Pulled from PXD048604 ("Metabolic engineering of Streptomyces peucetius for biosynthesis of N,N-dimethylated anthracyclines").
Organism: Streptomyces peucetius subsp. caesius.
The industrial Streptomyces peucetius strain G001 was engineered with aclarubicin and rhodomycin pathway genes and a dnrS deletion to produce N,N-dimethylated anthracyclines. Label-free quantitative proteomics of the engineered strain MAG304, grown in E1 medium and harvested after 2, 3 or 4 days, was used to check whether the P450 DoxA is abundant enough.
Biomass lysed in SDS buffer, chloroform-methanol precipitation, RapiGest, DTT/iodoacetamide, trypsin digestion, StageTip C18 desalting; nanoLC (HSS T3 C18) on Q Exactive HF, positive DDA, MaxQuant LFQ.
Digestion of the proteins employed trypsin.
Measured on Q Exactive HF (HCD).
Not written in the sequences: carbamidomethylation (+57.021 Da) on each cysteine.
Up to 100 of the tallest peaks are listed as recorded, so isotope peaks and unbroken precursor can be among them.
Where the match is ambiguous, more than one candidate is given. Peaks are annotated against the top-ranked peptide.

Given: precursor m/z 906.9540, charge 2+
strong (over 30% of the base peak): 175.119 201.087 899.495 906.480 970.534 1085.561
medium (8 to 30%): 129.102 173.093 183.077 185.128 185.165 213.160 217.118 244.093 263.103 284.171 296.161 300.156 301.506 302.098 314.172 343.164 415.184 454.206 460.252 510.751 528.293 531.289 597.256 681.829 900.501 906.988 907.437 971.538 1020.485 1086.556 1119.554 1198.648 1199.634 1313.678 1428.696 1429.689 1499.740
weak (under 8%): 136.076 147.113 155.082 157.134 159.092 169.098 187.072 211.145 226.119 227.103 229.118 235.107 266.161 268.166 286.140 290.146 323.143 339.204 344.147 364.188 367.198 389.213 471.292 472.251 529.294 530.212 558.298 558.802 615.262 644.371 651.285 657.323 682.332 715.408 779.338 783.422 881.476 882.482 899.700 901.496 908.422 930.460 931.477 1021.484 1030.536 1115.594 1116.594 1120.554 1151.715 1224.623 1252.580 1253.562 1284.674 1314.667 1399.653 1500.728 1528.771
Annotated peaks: y9 899.495; y10 970.534; y11 1085.561; y1 175.119; b2 201.087; y9 isotope 900.501; b3-18 296.161; y14 1428.696; y11 isotope 1086.556; y10 isotope 971.538; y13 1313.678; b3 314.172; y12 1198.648; y15 1499.740; internal ADD 302.098; internal LAD 300.156; a2 173.093; internal LADD 415.184; y5 531.289; internal AL 185.128; b6-18 597.256; y4 460.252; b2-18 183.077; y14 isotope 1429.689; b4-18 367.198; y6 644.371; internal DL 229.118; y2 290.146; b6 615.262; internal AL-28 157.134; internal AD 187.072; y3 389.213; internal AP 169.098; internal DDL 344.147; y7 715.408; internal AVD 286.140
Sequence: EALADDLDAPSALAAVDR (prob. 99%)
PTMs: none
Formula: C76H125N21O30
Calculated monoisotopic mass: 1811.8901 Da
Mass error: +1.8 ppm
Share of listed intensity explained: 57%
Precursor neutral mass: 1811.893 Da
Residues whose order the peaks leave open: E1-A2, P10-S11